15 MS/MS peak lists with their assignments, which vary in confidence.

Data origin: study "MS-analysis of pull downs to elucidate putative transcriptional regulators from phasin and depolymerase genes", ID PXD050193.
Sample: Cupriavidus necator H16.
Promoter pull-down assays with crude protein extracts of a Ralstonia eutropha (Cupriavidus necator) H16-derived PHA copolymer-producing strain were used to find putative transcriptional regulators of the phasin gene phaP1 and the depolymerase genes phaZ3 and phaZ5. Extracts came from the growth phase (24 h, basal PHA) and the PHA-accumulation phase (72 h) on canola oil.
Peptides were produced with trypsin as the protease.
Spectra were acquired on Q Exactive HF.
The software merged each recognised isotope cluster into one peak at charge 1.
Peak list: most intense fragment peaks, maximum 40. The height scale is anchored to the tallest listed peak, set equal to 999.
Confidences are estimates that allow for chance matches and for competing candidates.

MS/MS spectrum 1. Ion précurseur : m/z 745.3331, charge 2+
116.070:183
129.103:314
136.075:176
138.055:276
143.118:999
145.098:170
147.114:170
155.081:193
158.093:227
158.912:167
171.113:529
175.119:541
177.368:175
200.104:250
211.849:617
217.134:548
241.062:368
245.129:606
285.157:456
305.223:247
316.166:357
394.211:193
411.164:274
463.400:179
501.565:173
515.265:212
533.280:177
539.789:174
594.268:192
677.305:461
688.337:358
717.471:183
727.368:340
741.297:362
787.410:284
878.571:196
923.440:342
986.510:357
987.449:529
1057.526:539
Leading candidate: no peptide assigned
Neutral mass: 1488.652 Da

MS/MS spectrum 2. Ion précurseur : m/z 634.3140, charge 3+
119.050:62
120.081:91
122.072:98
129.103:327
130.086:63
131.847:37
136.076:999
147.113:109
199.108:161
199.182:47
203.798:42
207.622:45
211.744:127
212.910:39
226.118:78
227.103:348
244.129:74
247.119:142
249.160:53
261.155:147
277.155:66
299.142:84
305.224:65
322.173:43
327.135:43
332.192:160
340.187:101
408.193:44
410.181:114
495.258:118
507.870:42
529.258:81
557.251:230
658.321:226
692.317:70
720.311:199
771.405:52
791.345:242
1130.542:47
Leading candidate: no reliable match
Neutral mass: 1899.920 Da

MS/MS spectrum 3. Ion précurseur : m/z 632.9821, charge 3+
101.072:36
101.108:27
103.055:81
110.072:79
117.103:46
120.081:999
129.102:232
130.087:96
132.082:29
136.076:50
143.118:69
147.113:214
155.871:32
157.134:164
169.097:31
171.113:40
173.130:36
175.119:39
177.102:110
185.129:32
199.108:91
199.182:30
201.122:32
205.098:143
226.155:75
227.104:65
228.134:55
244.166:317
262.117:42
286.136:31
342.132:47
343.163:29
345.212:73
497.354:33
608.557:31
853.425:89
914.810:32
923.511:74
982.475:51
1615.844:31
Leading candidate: FGIGFGAC[+57.0215]HTEYVLTPK 0.85
Calculated mass: 1895.9240 Da; Neutral mass: 1895.924 Da
Interpreted peaks: 101.11 (immonium K), 110.07 (immonium H), 120.08 (immonium F), 129.10 (y1-H2O), 130.09 (y1-NH3), 136.08 (immonium Y), 143.12 (int. GI-CO), 147.11 (y1), 171.11 (int. GI), 177.10 (a2), 199.11 (int. TP), 205.10 (b2), 226.16 (y2-H2O), 228.13 (int. GIG), 244.17 (y2), 262.12 (int. GFG), 345.21 (y3)

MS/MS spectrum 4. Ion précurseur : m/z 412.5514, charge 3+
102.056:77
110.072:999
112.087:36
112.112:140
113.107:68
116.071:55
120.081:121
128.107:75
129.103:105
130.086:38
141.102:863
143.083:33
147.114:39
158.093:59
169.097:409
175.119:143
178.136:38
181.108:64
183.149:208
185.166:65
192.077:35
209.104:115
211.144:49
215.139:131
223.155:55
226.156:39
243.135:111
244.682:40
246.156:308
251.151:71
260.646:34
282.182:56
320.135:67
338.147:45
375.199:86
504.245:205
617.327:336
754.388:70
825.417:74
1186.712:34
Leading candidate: no reliable match
Neutral mass: 1234.632 Da

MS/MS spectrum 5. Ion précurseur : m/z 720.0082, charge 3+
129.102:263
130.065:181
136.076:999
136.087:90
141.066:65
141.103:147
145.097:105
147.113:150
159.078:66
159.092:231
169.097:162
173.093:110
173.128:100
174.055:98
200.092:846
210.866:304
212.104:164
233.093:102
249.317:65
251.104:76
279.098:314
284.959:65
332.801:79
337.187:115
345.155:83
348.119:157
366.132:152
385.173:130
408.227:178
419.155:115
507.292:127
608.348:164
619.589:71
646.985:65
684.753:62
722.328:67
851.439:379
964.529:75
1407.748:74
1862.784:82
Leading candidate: not identified
Neutral mass: 2157.003 Da

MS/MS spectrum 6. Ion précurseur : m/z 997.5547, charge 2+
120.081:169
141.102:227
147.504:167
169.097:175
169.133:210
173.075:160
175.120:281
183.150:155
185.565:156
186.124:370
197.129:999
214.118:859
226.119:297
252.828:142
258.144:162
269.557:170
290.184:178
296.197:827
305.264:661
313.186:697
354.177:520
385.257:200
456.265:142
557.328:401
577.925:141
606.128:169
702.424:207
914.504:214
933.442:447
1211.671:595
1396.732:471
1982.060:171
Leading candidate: NVVVSVGGAPSIPDAFVPLR 0.90
Calculated mass: 1993.0997 Da; Neutral mass: 1993.095 Da
Interpreted peaks: 120.08 (immonium F), 175.12 (y1), 186.12 (a2), 214.12 (b2), 226.12 (int. GAP), 313.19 (b3), 385.26 (y3), 702.42 (y6), 914.50 (y8), 1211.67 (y11), 1396.73 (y14)

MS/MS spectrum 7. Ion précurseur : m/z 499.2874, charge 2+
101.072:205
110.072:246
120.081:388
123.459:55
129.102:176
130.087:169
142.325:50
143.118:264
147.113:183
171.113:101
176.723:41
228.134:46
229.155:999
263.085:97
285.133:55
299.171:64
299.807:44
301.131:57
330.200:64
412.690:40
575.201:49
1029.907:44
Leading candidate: GLQAANITPL 0.70
Neutral mass: 996.560 Da
Interpreted peaks: 101.07 (immonium Q), 143.12 (a2), 171.11 (b2), 228.13 (int. NI), 229.16 (y2), 299.17 (b3), 330.20 (y3)

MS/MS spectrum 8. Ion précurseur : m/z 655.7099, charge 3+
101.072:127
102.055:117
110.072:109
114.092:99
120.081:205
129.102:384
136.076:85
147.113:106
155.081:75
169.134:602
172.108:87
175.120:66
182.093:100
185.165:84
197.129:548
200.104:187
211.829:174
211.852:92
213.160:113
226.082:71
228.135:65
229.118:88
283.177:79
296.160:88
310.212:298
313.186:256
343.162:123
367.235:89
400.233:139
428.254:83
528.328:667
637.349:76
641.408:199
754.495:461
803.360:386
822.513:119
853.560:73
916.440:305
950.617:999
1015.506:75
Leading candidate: none found
Neutral mass: 1964.108 Da

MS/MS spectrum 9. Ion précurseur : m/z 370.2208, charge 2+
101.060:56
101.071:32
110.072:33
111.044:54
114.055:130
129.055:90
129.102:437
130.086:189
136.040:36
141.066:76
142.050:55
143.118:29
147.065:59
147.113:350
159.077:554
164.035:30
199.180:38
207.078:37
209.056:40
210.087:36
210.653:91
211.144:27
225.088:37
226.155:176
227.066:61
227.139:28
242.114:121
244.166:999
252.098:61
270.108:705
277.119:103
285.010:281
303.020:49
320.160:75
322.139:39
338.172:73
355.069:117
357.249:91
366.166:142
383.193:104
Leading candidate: unidentified
Neutral mass: 738.427 Da

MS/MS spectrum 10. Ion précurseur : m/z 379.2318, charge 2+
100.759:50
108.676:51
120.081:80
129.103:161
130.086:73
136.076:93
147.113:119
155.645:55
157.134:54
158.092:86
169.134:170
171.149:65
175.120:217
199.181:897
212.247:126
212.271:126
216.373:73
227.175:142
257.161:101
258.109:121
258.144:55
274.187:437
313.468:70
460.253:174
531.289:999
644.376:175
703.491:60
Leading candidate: LLAGEVR 0.90
Calculated mass: 756.4494 Da; Neutral mass: 756.449 Da
Interpreted peaks: 158.09 (y1-NH3), 175.12 (y1), 199.18 (a2), 227.18 (b2), 257.16 (y2-NH3), 258.11 (int. AGE), 274.19 (y2), 460.25 (y4), 531.29 (y5), 644.38 (y6)

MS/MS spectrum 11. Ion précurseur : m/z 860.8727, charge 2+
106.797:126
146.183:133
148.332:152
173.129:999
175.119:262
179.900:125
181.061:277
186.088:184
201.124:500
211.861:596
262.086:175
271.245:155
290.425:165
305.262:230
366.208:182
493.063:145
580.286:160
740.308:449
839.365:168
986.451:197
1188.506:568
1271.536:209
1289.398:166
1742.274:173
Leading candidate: TVANM[+15.9949]SDFVC[+57.0215]GANYR 0.90
Calculated mass: 1719.7345 Da; Neutral mass: 1719.731 Da
Interpreted peaks: 173.13 (a2), 175.12 (y1), 186.09 (int. AN), 201.12 (b2), 262.09 (int. NM[+15.9949]), 580.29 (y5), 740.31 (y6), 986.45 (y8), 1188.51 (y10)

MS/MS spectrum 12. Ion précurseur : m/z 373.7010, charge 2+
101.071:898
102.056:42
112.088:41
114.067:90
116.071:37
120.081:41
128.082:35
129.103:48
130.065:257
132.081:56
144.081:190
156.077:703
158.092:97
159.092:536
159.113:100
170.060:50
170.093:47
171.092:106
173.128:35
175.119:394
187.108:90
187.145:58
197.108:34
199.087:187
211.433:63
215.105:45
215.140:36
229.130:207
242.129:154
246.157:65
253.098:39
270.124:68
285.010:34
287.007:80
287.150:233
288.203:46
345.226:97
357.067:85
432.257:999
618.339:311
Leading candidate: unknown
Neutral mass: 745.387 Da

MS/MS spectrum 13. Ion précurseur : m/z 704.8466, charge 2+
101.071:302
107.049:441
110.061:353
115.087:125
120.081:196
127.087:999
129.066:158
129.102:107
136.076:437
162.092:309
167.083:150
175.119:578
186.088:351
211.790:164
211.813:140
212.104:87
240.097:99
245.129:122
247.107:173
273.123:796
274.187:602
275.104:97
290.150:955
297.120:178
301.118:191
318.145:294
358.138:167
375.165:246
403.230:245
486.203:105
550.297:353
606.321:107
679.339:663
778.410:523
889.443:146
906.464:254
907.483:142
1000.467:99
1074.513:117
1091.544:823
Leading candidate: no reliable match
Neutral mass: 1407.679 Da

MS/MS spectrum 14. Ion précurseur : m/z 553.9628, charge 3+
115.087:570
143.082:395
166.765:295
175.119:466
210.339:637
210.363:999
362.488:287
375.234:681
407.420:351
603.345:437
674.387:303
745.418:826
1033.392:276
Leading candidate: AAVEM[+15.9949]ANLVAALDSLR 0.90
Calculated mass: 1658.8662 Da; Neutral mass: 1658.867 Da
Interpreted peaks: 115.09 (a2), 143.08 (b2), 175.12 (y1), 375.23 (y3), 603.35 (y5), 674.39 (y6), 745.42 (y7)

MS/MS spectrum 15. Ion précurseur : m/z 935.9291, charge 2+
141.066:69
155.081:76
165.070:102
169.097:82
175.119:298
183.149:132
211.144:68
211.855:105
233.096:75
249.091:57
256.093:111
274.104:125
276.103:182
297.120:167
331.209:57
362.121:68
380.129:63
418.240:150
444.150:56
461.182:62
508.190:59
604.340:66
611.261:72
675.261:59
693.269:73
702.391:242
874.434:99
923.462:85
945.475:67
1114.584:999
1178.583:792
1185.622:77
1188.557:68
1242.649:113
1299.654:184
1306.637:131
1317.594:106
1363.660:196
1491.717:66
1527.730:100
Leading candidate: M[+15.9949]TMQGGAPGTATM[+15.9949]SVSGVR 0.50; or MTM[+15.9949]QGGAPGTATM[+15.9949]SVSGVR 0.50
Neutral mass: 1869.844 Da
Interpreted peaks (first sequence): 175.12 (y1), 249.09 (b2), 331.21 (y3), 362.12 (b3-H2O), 380.13 (b3), 418.24 (y4), 508.19 (b4), 604.34 (y6), 675.26 (b7-H2O), 693.27 (b7), 923.46 (y9), 1114.58 (y12-CH4SO), 1178.58 (y12), 1185.62 (y13-CH4SO), 1242.65 (y14-CH4SO), 1306.64 (y14), 1363.66 (y15), 1491.72 (y16)